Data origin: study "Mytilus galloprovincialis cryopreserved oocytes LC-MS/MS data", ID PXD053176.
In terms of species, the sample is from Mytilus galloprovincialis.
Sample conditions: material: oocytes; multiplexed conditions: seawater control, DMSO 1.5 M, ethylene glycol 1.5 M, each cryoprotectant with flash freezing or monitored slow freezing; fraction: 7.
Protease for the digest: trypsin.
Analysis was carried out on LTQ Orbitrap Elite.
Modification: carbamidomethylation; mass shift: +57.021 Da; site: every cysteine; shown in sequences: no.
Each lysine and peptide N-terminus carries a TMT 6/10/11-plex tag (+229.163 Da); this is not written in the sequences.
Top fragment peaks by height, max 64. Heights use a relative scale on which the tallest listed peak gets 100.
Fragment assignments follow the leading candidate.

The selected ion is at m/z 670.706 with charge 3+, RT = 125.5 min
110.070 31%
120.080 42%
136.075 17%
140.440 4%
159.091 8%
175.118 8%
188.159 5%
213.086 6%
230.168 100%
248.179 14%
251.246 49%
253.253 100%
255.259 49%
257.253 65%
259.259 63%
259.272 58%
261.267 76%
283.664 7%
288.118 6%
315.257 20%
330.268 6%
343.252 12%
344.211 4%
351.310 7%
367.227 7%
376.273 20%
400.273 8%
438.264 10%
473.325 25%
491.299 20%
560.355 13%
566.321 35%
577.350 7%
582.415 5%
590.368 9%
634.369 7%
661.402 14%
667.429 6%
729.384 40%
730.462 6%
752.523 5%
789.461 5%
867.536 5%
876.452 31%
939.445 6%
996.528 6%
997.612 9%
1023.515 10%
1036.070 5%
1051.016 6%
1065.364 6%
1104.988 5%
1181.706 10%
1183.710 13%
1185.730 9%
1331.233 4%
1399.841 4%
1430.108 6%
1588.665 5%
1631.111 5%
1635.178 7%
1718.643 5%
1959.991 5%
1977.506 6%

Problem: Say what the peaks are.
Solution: 376.27 = y1 | 491.30 = y2 | 590.37 = y3 | 661.40 = y4 | 789.46 = y5 | 367.23 = b1 | 438.26 = b2 | 566.32 = b3 | 283.66 = b3 2+ | 729.38 = b4 | 876.45 = b5 | 1023.52 = b6 | 110.07 = Imm-H | 120.08 = Imm-F | 136.08 = Imm-Y | 230.17 = cleaved tag

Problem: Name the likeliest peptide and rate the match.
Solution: HAQYFFVVQAVDK
Match confidence: very high, 99%

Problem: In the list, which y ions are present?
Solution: y1, y2, y3, y4 and y5.

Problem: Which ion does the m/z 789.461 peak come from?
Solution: m/z 789.461, ion y5, the last 5 residues (QAVDK), charge 1+.